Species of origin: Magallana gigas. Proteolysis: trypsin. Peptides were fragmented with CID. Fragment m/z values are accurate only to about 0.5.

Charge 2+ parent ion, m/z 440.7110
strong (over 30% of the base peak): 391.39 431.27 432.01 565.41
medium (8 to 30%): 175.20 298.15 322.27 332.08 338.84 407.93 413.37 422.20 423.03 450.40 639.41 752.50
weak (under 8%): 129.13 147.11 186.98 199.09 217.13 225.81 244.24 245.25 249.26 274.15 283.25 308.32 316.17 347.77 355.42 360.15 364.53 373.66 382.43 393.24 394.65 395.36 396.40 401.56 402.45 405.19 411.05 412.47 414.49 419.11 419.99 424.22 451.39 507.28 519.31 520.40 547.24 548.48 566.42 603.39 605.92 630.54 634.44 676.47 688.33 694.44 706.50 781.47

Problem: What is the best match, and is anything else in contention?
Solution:
* (ac)-GSEDKFR - very strong

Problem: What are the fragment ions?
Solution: {"y1": 175.20, "b3-H2O": 298.15, "b3": 316.17, "y2": 322.27, "y5-H2O^2+": 338.84, "y6^2+": 391.39, "b4": 431.27, "precursor-H2O^2+": 432.01, "y3": 450.40, "y3 13C": 451.39, "y4": 565.41, "y4 13C": 566.42, "y5-H2O": 676.47, "b6-H2O": 688.33, "y5": 694.44, "b6": 706.50, "y6": 781.47}

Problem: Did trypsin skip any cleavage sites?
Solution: The sequence shows 1: after K5.

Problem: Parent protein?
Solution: Uncharacterized protein (CGI_10004918, K1QRY9), residues 2 to 8.

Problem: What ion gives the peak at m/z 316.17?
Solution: What appears at m/z 316.17 is b3, namely the first 3 residues (GSE), charge 1+.